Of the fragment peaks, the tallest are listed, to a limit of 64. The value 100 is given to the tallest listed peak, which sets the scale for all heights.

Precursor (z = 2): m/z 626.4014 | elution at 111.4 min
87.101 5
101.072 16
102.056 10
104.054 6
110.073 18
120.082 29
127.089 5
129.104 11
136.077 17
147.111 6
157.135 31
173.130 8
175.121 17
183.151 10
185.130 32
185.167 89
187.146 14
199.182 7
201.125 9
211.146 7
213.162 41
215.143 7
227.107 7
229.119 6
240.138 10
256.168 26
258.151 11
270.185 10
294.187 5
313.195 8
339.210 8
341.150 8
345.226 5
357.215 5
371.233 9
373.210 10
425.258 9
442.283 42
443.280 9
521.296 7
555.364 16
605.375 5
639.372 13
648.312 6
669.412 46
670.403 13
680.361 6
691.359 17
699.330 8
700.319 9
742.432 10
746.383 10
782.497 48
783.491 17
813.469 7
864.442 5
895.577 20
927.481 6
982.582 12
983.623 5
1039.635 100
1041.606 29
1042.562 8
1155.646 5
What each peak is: y1 = 175.121 | y3 = 345.226 | y4 = 442.283 | y5 = 555.364 | y6 = 669.412 | y7 = 782.497 | y8 = 895.577 | y10 = 1039.635 | b2 = 213.162 | b3 = 270.185 | b4 = 357.215 | y4-NH3 = 425.258 | b4-H2O = 339.210 | a2 = 185.167 | int(SL-CO) = 173.130 | int(LP-CO) = 183.151 | int(SL) = 201.125 | int(LP) = 211.146 | int(LGSL) = 371.233
Peptide call: VLGSLLNLPGIR
Reliability: 0.99
Mods: none
Calculated mass: 1250.7711 Da
Mass error: +13.7 ppm
Explained intensity: 49%
Bonds covered: 9 of 11
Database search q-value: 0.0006
Protein: Vesicle transport protein GOT1B (GOLT1B, Q9Y3E0)
Position in protein: 114-125
Protein's organism: Homo sapiens
Precursor neutral mass: 1250.788 Da
Residues whose order the peaks leave open: V1-L2, G10-I11

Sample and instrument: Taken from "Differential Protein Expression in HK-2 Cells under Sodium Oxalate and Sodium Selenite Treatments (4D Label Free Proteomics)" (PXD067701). Taxon: Homo sapiens. Experimental condition: strain: HK-2; material: cells. Cleavage enzyme: trypsin. The spectra come from Q Exactive, and fragmentation was by HCD.